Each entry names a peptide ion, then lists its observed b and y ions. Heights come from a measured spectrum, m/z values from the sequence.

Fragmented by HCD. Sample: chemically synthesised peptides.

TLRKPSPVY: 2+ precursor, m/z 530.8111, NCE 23
182.081(2.5) "y(1)" / 215.139(3.1) "b(2)"
371.240(1.6) "b(3)" / 378.202(8.7) "y(3)"
390.740(6.2) "b(7)++" / 440.274(100.0) "b(8)++"
499.335(3.9) "b(4)" / 562.287(3.1) "y(5)"
683.420(5.5) "b(6)" / 846.483(2.6) "y(7)"
879.541(2.4) "b(8)"

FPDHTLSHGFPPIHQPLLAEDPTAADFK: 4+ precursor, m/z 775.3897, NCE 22
294.181(12.5) "y(2)" / 375.195(20.5) "y(7)++"
496.733(15.3) "b(9)++" / 570.267(66.6) "b(10)++"
571.283(100.0) "b(15)+++" / 641.328(89.5) "b(17)+++"
679.023(82.5) "b(18)+++" / 694.359(72.8) "y(13)++"
702.702(21.9) "b(19)+++" / 703.033(74.0) "y(19)+++"
745.716(37.7) "b(20)+++" / 749.383(93.3) "y(7)"
784.059(66.7) "b(21)+++" / 792.391(48.2) "b(14)++"
856.421(67.9) "b(15)++" / 864.410(24.0) "y(8)"
935.793(16.3) "b(26)+++" / 980.512(97.6) "y(18)++"
993.452(37.7) "y(9)" / 1064.490(45.9) "y(10)"
1175.584(19.1) "b(21)++" / 1177.573(20.8) "y(11)"
1387.710(43.2) "y(13)"

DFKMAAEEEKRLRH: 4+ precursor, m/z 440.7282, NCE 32
156.077(100.0) "y(1)" / 263.103(3.4) "b(2)"
355.233(12.3) "y(5)++" / 389.879(2.5) "y(9)+++"
391.198(5.3) "b(3)" / 419.754(7.4) "y(6)++"
457.238(2.0) "y(11)+++" / 484.275(33.4) "y(7)++"
499.937(7.9) "y(12)+++" / 522.238(8.9) "b(4)"
548.797(37.4) "y(8)++" / 584.315(26.4) "y(9)++"
593.275(10.8) "b(5)" / 619.834(27.4) "y(10)++"
664.312(2.9) "b(6)" / 685.354(14.0) "y(11)++"
793.355(2.2) "b(7)"

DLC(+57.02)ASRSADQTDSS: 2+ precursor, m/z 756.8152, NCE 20
106.050(0.9) "y(1)" / 193.082(29.4) "y(2)"
229.118(13.5) "b(2)" / 308.109(16.9) "y(3)"
389.149(27.3) "b(3)" / 409.157(34.6) "y(4)"
460.186(15.1) "b(4)" / 488.711(1.1) "b(9)++"
537.215(15.0) "y(5)" / 547.218(14.5) "b(5)"
552.741(16.6) "b(10)++" / 603.264(27.1) "b(11)++"
642.760(30.0) "y(12)++" / 660.778(75.0) "b(12)++"
699.302(2.6) "y(13)++" / 703.319(24.8) "b(6)"
704.294(100.0) "b(13)++" / 723.279(4.5) "y(7)"
790.351(9.1) "b(7)" / 810.311(9.9) "y(8)"
861.388(50.7) "b(8)" / 966.412(6.5) "y(9)"
976.415(32.0) "b(9)" / 1053.444(17.9) "y(10)"
1104.474(58.5) "b(10)" / 1124.481(18.5) "y(11)"
1205.521(30.7) "b(11)" / 1284.512(8.0) "y(12)"
1320.548(24.6) "b(12)"

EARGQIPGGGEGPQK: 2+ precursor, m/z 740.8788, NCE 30
147.113(11.0) "y(1)" / 357.188(8.2) "b(3)"
365.180(1.3) "y(8)++" / 372.224(17.6) "y(3)"
414.210(1.0) "b(4)" / 429.246(42.0) "y(4)"
542.268(10.2) "b(5)" / 555.270(3.9) "b(12)++"
558.288(4.2) "y(5)" / 603.797(3.0) "b(13)++"
615.310(4.7) "y(6)" / 640.839(3.8) "y(13)++"
655.352(95.8) "b(6)" / 667.826(5.7) "b(14)++"
672.331(4.7) "y(7)" / 676.357(36.5) "y(14)++"
729.353(6.4) "y(8)" / 752.405(4.0) "b(7)"
826.405(100.0) "y(9)" / 866.448(5.9) "b(9)"
923.469(7.1) "b(10)" / 939.489(5.1) "y(10)"
1052.512(40.5) "b(11)" / 1109.533(29.1) "b(12)"
1124.569(5.5) "y(12)" / 1334.645(12.0) "b(14)"

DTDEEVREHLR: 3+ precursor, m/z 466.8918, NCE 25
175.119(1.2) "y(1)" / 213.135(0.2) "y(3)++"
217.082(9.8) "b(2)" / 288.203(0.4) "y(2)"
332.109(1.0) "b(3)" / 355.706(1.9) "y(5)++"
405.241(6.8) "y(6)++" / 425.262(0.8) "y(3)"
461.151(0.4) "b(4)" / 469.762(8.2) "y(7)++"
534.283(22.7) "y(8)++" / 554.305(0.5) "y(4)"
556.236(0.2) "b(9)++" / 590.194(0.3) "b(5)"
591.797(100.0) "y(9)++" / 612.778(0.1) "b(10)++"
642.321(5.6) "y(10)++" / 974.406(0.1) "b(8)"

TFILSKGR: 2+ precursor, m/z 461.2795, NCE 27
175.119(2.8) "y(1)" / 224.137(0.8) "y(4)++"
232.140(5.1) "y(2)" / 249.123(87.6) "b(2)"
280.679(5.7) "y(5)++" / 337.221(58.3) "y(6)++"
360.235(9.2) "y(3)" / 362.207(25.4) "b(3)"
410.756(21.6) "y(7)++" / 447.267(59.7) "y(4)"
475.292(2.1) "b(4)" / 560.352(100.0) "y(5)"
562.324(0.7) "b(5)" / 673.436(95.8) "y(6)"
820.504(3.0) "y(7)"

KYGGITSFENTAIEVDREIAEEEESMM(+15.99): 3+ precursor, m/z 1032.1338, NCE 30
136.074(2.7) "Y immonium" / 166.053(100.0) "y(1)"
297.094(51.1) "y(2)" / 384.126(23.8) "y(3)"
513.168(5.5) "y(4)" / 519.293(5.4) "b(5)"
854.441(3.3) "b(8)" / 971.333(5.4) "y(8)"
1005.992(19.7) "b(18)++" / 1062.534(51.9) "b(19)++"
1098.053(31.3) "b(20)++" / 1162.574(46.8) "b(21)++"
1227.095(27.8) "b(22)++" / 1269.611(12.0) "b(12)"
1291.616(17.7) "b(23)++" / 1356.138(21.8) "b(24)++"
1382.695(4.2) "b(13)" / 1399.654(13.0) "b(25)++"

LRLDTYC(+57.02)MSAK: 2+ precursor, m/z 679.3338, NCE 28
147.113(95.8) "y(1)" / 218.150(73.5) "y(2)"
270.192(16.1) "b(2)" / 305.182(69.7) "y(3)"
381.711(3.8) "b(6)++" / 436.222(31.1) "y(4)"
461.726(26.4) "b(7)++" / 498.303(70.7) "b(4)"
527.246(5.4) "b(8)++" / 570.762(27.1) "b(9)++"
596.253(21.8) "y(5)" / 599.351(14.2) "b(5)"
622.792(5.8) "y(10)++" / 759.316(11.2) "y(6)"
762.414(53.3) "b(6)" / 860.364(52.9) "y(7)"
922.445(75.2) "b(7)" / 975.391(18.3) "y(8)"
1053.486(56.6) "b(8)" / 1088.475(49.7) "y(9)"
1140.518(77.4) "b(9)" / 1211.555(100.0) "b(10)"